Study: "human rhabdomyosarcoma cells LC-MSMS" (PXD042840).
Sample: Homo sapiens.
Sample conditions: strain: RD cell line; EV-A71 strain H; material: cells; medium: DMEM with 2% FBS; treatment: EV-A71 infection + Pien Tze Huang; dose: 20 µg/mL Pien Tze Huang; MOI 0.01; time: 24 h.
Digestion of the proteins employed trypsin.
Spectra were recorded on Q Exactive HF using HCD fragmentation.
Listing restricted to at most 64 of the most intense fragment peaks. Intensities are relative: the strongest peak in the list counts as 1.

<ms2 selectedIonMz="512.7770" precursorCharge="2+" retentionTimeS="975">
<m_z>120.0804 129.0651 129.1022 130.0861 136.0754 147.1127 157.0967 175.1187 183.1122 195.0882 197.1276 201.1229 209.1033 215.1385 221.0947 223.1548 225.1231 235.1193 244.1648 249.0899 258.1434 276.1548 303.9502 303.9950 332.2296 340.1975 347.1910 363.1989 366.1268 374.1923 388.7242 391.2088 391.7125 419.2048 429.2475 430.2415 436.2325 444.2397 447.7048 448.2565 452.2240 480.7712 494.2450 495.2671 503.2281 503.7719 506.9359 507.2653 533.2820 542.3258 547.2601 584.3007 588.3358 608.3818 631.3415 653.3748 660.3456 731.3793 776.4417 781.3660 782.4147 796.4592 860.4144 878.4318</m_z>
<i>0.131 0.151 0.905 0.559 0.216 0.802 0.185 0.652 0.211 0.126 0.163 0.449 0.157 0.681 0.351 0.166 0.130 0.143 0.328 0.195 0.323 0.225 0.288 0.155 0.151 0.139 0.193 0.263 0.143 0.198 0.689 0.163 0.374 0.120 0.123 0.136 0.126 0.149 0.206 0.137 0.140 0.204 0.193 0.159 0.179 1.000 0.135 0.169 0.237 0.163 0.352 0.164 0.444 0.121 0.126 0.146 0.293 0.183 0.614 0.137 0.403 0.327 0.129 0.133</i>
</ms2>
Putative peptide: ELGHGALAEK
P(correct): 99%
Precursor error: +4.4 ppm
Explained intensity: 47%
From protein: Polyribonucleotide nucleotidyltransferase 1, mitochondrial (PNPT1, Q8TCS8)
Location: 447-456
Taxon: Homo sapiens
Observed mass: 1023.539 Da
Explained peaks: 129.0651 [internal-GA], 129.1022 [y1-18], 130.0861 [y1-17], 147.1127 [y1], 195.0882 [internal-GH], 215.1385 [a2], 225.1231 [b2-18], 258.1434 [y2-18], 276.1548 [y2], 347.1910 [y3], 363.1989 [y7^2], 391.7125 [y8^2], 419.2048 [b4-18], 448.2565 [y9^2], 494.2450 [b5], 503.7719 [precursor-18^2], 547.2601 [b6-18], 588.3358 [y6], 660.3456 [b7-18], 731.3793 [b8-18], 782.4147 [y8], 860.4144 [b9-18], 878.4318 [b9]